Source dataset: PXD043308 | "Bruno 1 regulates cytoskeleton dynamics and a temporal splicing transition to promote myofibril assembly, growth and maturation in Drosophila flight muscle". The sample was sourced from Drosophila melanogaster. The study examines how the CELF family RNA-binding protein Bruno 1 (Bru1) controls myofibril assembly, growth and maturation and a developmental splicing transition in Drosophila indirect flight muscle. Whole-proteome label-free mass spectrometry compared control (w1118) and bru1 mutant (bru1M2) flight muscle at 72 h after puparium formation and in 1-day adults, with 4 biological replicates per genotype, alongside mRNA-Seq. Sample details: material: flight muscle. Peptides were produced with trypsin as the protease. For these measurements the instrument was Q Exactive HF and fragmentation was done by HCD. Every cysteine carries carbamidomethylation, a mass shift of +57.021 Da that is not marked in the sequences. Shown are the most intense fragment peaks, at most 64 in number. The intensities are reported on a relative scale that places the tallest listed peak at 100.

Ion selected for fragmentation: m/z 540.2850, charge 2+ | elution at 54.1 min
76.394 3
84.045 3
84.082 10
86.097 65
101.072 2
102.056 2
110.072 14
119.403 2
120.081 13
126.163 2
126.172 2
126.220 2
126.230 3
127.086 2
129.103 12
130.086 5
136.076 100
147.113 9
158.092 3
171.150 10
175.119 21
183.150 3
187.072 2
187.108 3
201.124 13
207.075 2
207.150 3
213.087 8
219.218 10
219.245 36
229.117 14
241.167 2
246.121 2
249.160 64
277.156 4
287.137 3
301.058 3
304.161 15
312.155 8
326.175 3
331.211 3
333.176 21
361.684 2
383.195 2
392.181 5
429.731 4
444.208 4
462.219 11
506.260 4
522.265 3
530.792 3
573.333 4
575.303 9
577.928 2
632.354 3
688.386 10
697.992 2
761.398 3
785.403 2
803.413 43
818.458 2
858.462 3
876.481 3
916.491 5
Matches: {"YIDLLEGEK": 0.99}
Mods: none; Observed mass: 1078.555 Da; Order not shown by the fragments: G7-E8
Identified fragments:
147.11,y1
333.18,y3
462.22,y4
575.30,y5
688.39,y6
803.41,y7
916.49,y8
277.16,b2
392.18,b3
129.10,y1-H2O
130.09,y1-NH3
444.21,y4-H2O
785.40,y7-H2O
249.16,a2
187.07,int(EG)
201.12,int(ID-CO)
229.12,int(ID)
84.05,imm. E-H2O
84.08,imm. K-NH3
86.10,imm. L/I
102.06,imm. E
136.08,imm. Y